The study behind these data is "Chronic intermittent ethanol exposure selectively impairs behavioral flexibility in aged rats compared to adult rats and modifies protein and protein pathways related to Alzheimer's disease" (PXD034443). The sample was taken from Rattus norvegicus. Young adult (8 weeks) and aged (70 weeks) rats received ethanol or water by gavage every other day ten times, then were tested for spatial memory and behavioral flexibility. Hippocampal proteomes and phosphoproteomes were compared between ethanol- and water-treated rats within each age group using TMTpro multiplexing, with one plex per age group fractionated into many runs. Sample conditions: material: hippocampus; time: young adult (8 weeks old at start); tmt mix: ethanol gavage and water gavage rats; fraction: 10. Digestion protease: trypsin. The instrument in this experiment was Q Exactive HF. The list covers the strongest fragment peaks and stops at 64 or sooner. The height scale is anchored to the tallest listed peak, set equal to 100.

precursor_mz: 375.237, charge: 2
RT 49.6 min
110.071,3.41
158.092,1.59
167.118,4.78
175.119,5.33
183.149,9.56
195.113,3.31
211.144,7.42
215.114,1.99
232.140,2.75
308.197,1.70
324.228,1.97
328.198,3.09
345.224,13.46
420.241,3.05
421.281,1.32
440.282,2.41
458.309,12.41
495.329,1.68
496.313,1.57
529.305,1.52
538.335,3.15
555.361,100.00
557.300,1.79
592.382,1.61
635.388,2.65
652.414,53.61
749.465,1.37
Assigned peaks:
175.119  y1
345.224  y3
211.144  b2
308.197  b3
158.092  y1-NH3
328.198  y3-NH3
183.149  a2
749.465  p
Putative peptide: LPPPVAR, 55%; alternatively PLPPVAR, 35%
Measured neutral mass: 748.459 Da